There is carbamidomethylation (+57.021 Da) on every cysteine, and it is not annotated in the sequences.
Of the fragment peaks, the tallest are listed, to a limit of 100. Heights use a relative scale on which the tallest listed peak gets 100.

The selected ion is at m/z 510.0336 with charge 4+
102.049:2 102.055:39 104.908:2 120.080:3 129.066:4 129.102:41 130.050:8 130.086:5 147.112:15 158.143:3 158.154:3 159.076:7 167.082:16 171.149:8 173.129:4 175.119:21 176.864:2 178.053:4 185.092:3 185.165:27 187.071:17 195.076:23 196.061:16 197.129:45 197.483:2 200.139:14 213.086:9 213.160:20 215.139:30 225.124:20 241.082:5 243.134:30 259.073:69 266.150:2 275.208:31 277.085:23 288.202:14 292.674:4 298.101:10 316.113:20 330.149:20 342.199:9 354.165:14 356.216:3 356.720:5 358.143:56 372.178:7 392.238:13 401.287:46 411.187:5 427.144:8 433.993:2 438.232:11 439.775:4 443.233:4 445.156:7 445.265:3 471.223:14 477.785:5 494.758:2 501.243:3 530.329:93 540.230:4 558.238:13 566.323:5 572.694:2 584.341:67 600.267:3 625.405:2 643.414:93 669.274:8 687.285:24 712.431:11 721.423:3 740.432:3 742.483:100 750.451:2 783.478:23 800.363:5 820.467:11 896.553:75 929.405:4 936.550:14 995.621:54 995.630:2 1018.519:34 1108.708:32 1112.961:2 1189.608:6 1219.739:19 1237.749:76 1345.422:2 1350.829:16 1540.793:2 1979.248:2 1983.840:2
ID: EIEGEEIEIVLAKPPDKK, very strong
Mods: none | Chemical formula: C91H153N21O31 | Calculated monoisotopic mass: 2036.1041 Da | Error: +0.6 ppm | Cleavages seen: 13 of 17 | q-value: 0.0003 | Source protein: Heterogeneous nuclear ribonucleoprotein R (HNRNPR, O43390) | Species: Homo sapiens | Residues the ladder does not order: E1-I2, G4-E5, P14-D16
Peak annotations: 1237.75 y11 | 896.55 y8 | 584.34 y5 | 995.62 y9 | 129.10 y1-H2O | 102.06 a1 | 1108.71 y10 | 275.21 y2 | 215.14 a2 | 243.13 b2 | 687.29 b6 | 783.48 y7 | 316.11 int(EGE) | 225.12 b2-H2O | 1219.74 y11-H2O | 1350.83 y12 | 147.11 y1 | 354.17 b3-H2O | 558.24 b5 | 392.24 y7++ | 438.23 int(KPPD) | 712.43 y6 | 298.10 int(EGE-H2O) | 342.20 int(EIV) | 669.27 b6-H2O | 445.16 int(EGEE) | 372.18 b3 | 130.09 y1-NH3 | 411.19 b4-H2O | 566.32 y5-H2O | 800.36 b7 | 356.72 y6++ | 540.23 b5-H2O | 439.78 y8-H2O++ | 292.67 y5++ | 929.41 b8 | 740.43 y13++ | 356.22 int(IEI)

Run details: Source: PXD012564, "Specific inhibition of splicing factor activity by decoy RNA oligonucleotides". In terms of species, the sample is from Homo sapiens. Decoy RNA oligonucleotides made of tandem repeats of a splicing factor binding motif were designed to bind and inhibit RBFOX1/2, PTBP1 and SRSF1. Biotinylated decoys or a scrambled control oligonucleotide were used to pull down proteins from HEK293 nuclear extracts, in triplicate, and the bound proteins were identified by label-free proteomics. Conditions of this sample: strain: HEK293; material: nuclear extract; extract: biotinylated RNA oligonucleotide pull-down. The protease here was trypsin. MS/MS acquired on Q Exactive. Processing: isotope clusters collapsed and converted to charge 1; other peaks left as measured.